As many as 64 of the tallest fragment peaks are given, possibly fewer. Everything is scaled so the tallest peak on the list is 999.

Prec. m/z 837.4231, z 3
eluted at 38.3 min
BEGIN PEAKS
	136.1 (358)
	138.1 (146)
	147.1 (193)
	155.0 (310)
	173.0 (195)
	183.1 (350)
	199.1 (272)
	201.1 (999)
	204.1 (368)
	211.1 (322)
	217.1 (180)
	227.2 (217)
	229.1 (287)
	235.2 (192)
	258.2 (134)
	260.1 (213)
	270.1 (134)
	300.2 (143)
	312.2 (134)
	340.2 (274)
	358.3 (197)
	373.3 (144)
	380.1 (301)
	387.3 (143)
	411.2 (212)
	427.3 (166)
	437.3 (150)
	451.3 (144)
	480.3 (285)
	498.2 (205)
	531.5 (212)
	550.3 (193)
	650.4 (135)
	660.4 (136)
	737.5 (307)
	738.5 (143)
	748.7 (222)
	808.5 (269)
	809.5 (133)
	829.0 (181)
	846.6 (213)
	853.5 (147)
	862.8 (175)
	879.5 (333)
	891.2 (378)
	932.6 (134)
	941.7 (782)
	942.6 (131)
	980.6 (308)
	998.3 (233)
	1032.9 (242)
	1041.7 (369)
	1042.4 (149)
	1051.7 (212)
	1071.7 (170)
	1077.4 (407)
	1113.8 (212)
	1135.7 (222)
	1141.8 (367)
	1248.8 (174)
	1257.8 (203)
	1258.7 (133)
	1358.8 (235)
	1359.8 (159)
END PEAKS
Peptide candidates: {"EVEASITGPMHTGSPGLWEASILK": 0.99}
Explained intensity: 51%; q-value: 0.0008; From protein: AHNAK nucleoprotein 2 (Ahnak2, A0A7N9VR94); Residues the ladder does not order: E1-V2, P9-M10, G13-S14, P15-G16, A20-S21
Fragment assignments: 147.1 (y1+), 201.1 (a2+), 211.1 (b2-H2O+), 229.1 (b2+), 260.1 (y2+), 340.2 (b3-H2O+), 358.3 (b3+), 373.3 (y3+), 411.2 (b4-H2O+), 480.3 (y8++), 498.2 (b5-H2O+), 531.5 (y5+), 660.4 (y6+), 748.7 (y14++), 846.6 (y7+), 862.8 (y16++), 891.2 (y17++), 932.6 (y18-H2O++), 941.7 (y18++), 998.3 (y19++), 1041.7 (y20++), 1077.4 (y21++), 1113.8 (y10+), 1141.8 (y22++), 1257.8 (y12+), 1258.7 (y12+ M+1), 1358.8 (y13+), 1359.8 (y13+ M+1)

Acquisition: Origin (species): Mus musculus. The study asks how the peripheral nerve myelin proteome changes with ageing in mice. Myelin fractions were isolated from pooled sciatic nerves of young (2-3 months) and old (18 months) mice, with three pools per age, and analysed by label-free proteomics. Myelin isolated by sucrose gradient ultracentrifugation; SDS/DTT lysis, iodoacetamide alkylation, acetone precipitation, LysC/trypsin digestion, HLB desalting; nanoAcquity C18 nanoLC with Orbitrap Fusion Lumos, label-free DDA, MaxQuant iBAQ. Sample details: strain: C57BL/6J; material: sciatic nerve myelin fraction (pooled nerves); extract: myelin isolated by sucrose gradient ultracentrifugation. Digest: trypsin. Instrument and fragmentation method: Orbitrap Fusion Lumos, HCD. The fragment scans are low resolution (about ±0.5 m/z).